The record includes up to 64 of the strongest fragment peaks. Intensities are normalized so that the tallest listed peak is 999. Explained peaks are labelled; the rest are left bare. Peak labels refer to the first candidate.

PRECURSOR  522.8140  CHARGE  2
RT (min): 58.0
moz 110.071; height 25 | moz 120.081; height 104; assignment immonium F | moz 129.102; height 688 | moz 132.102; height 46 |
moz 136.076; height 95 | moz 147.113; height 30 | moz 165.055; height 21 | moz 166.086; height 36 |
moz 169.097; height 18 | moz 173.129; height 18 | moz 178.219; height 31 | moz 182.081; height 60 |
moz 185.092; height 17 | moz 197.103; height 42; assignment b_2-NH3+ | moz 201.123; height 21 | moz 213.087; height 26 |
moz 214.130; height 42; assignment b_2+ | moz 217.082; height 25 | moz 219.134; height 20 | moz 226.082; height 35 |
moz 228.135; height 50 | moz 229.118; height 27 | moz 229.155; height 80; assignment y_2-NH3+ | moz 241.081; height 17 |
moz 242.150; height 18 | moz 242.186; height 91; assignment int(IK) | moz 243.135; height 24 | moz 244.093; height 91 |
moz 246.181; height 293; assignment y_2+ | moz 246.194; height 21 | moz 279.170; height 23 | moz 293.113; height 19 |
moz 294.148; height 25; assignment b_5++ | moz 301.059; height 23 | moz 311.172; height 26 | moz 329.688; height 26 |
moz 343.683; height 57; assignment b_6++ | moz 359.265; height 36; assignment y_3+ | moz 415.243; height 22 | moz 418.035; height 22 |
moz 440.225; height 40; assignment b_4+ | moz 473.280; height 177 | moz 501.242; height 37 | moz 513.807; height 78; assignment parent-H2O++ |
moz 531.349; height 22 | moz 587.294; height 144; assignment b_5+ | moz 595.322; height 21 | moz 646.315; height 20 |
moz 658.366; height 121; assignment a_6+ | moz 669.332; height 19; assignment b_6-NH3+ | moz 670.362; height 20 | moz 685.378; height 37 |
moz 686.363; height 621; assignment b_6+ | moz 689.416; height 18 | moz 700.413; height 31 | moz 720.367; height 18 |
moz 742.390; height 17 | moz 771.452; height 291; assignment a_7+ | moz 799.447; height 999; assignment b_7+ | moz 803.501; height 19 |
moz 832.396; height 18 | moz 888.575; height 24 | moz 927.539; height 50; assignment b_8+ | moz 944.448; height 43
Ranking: {"GRPEFVIKV": "high"}
Modifications: none
Chemical formula: C49H81N13O12
Precursor error: +0.7 ppm
Cleavages seen: 6 of 8
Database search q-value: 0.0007
Order taken from the database: G1-R2, P3-E4

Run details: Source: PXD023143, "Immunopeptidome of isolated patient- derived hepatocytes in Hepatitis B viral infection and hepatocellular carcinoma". This sample is of Homo sapiens origin. Digestion protocol: none (no protease). Spectra were recorded on Orbitrap Fusion Lumos using HCD fragmentation.